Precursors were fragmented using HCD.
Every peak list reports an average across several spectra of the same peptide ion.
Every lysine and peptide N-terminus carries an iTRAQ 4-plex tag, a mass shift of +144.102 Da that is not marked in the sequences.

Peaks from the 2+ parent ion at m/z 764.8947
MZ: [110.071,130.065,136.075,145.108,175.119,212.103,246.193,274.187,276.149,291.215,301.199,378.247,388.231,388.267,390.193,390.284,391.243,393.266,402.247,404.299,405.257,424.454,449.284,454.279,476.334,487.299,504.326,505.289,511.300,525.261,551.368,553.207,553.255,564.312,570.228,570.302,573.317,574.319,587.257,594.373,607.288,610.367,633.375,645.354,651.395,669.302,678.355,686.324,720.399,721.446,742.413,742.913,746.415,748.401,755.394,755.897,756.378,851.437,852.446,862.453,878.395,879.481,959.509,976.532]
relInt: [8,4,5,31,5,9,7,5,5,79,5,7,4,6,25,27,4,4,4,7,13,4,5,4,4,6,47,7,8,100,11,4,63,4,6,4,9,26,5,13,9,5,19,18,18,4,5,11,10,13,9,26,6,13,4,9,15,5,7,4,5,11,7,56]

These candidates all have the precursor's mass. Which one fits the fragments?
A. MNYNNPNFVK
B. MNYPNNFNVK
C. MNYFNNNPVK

Answer B: MNYPNNFNVK. b and y ions matched in the spectrum: 9 for A, 11 for B and 7 for C.

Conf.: very high, 99%
Peak identities:
a3	525.261
y1	291.215
b3	553.255
y7	976.532
y3	504.326
intact tag	145.108
y2	390.284
b2	390.193
y4-H2O	633.375
y4	651.395
precursor-NH3(2+)	756.378
internal PNNFNV	686.324
y6	879.481
internal PN	212.103
y7-NH3	959.509
y3-NH3	487.299
b1	276.149
imm. Y	136.075
b6	878.395
y1-NH3	274.187
internal PNNFN	587.257
y6-NH3	862.453
y8(2+)	570.302